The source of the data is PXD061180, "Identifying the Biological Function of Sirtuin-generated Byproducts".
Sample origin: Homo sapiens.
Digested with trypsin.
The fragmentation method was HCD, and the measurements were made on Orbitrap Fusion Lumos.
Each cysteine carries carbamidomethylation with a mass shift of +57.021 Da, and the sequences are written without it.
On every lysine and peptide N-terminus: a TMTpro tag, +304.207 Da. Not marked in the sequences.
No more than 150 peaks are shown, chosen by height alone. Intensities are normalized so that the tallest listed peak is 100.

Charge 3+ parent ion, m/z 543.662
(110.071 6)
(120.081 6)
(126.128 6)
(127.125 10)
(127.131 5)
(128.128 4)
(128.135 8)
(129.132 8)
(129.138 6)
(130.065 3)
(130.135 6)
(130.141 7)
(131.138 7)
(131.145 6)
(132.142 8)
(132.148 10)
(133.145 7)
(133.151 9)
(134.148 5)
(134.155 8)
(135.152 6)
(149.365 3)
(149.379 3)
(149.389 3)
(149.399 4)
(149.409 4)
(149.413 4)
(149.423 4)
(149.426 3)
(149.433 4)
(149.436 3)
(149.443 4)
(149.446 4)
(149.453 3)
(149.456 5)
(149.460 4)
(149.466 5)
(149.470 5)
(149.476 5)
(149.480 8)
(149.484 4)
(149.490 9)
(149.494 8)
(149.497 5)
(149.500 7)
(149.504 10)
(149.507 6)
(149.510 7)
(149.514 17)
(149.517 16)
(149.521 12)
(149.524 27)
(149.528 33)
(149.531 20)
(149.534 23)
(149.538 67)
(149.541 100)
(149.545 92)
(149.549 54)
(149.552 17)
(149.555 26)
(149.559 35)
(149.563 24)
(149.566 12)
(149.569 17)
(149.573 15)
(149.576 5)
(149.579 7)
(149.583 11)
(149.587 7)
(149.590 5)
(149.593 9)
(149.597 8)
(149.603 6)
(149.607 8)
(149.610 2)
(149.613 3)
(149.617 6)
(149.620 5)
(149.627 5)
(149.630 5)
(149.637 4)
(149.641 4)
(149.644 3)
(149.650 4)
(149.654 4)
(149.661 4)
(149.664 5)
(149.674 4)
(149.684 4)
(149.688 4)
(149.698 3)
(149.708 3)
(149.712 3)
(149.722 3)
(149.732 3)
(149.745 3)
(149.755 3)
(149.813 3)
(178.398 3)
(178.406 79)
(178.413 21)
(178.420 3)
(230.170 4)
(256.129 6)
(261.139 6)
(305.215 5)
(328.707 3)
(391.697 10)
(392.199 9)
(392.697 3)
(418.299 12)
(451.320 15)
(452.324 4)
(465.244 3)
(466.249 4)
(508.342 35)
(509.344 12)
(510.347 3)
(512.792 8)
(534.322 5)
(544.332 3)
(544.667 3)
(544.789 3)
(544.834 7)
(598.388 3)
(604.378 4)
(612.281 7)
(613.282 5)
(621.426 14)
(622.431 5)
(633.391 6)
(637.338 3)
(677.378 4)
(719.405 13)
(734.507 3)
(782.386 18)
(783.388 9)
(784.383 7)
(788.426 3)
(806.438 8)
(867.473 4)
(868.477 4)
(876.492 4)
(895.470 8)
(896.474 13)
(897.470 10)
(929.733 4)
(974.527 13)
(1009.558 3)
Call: CM[+15.9949]LGLLLGK, 90%
PTMs: oxidation on M2 | Share of listed intensity explained: 19% | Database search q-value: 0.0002 | From protein: DCN1-like protein 4 (DCUN1D4, Q92564) | Residues: 219-227 | Taxon: Homo sapiens | Measured neutral mass: 1627.964 Da | Residues the ladder does not order: L3-G4
Assigned peaks: 508.342 y2, 782.386 b4, 451.320 y1, 621.426 y3, 509.344 y2 isotope, 127.125 tag reporter, 132.148 tag reporter, 783.388 b4 isotope, 133.151 tag reporter, 895.470 b5, 128.135 tag reporter, 129.132 tag reporter, 134.155 tag reporter, 132.142 tag reporter, 133.145 tag reporter, 131.138 tag reporter, 130.141 tag reporter, 612.281 b2, 131.145 tag reporter, 126.128 tag reporter, 129.138 tag reporter, 135.152 tag reporter, 130.135 tag reporter, 127.131 tag reporter, 622.431 y3 isotope, 134.148 tag reporter, 305.215 tag ion, 613.282 b2 isotope, 868.477 a5 isotope, 452.324 y1 isotope, 867.473 a5, 128.128 tag reporter, 510.347 y2 2nd isotope, 734.507 y4, 465.244 b1